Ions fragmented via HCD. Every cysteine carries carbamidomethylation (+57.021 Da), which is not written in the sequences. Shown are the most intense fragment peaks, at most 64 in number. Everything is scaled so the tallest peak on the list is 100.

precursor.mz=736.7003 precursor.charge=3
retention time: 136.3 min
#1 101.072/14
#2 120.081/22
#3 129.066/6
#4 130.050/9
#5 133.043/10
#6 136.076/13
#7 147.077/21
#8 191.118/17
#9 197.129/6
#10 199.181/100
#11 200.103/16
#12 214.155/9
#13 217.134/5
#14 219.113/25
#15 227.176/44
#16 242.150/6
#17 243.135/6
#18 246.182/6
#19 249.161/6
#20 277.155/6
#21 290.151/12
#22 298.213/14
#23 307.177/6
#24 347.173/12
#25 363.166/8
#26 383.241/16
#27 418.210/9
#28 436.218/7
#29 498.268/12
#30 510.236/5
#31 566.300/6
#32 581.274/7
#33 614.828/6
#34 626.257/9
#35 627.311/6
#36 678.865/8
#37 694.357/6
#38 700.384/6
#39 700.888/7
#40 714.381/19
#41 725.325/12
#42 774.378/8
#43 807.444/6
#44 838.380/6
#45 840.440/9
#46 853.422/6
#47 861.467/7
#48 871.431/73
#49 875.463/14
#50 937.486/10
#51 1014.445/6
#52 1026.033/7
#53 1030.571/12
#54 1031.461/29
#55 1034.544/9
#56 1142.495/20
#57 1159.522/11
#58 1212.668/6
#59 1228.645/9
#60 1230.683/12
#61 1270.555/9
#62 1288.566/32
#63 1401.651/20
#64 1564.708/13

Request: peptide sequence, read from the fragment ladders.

The neutral mass of the precursor (m/z 736.7003, 3+) is 2207.079 Da.

Take water plus a proton (19.018) as the start and read the y series from the C-terminus:
y2 246.182: +227.164 = a gap that may be K + V (this step gives no order)
y3 383.241: +137.059 = H
y4 498.268: +115.027 = D
y5 627.311: +129.043 = E
y6 774.378: +147.067 = F
y7 871.431: +97.053 = P
y8 1031.461: +160.030 = C(+57.02)
y9 1159.522: +128.061 = Q
y10 1288.566: +129.044 = possibly E
y11 1401.651: +113.085 = L/I
y12 1564.708: +163.057 = Y
From: last y ion; to: whole peptide (MH+); difference: 643.38 = an unassigned stretch

Beginning at a proton (1.007), read the b ions from the N-terminus:
b2 227.176: +226.169 = possibly L/I + L/I
b3 298.213: +71.037 = A
b ion 807.444: +509.231 = an unassigned stretch

From b 298.213, y 1564.708 and the neutral mass: 346.17 = an unassigned stretch

Reading, N- to C-terminus: <gap 226.169>A<gap 346.17>YL<gap 129.044>QCPFEDH<gap 227.164> (unresolved stretches are given as masses). Mass does not tell L from I, so L stands for either.

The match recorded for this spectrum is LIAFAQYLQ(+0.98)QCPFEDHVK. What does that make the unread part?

226.169 = LI (calculated 226.168)
346.17 = FAQ (calculated 346.164)
129.044 = Q(+0.98) (calculated 129.043)
227.164 = VK (calculated 227.163)
The whole peptide comes to 2207.072 Da, against 2207.079 measured.

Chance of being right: 98%
Assigned peaks:
101.07	imm Q
120.08	imm F
133.04	imm C(cam)
136.08	imm Y
191.12	internal AF-CO
199.18	a2
200.10	internal AQ
219.11	internal AF
227.18	b2
243.14	internal LQ(+0.98)
246.18	y2
249.16	internal YL-CO
277.16	internal YL
290.15	internal AFA
298.21	b3
347.17	internal FAQ
363.17	internal AQY
383.24	y3
418.21	internal AFAQ
436.22	y7^2
498.27	y4
510.24	internal FAQY
626.26	internal PFEDH
627.31	y5
725.33	internal PFEDHV
774.38	y6
807.44	b7
838.38	y13-NH3^2
853.42	y7-H2O
871.43	y7
1014.45	y8-NH3
1031.46	y8
1142.50	y9-NH3
1159.52	y9
1270.56	y10-H2O
1288.57	y10
1401.65	y11
1564.71	y12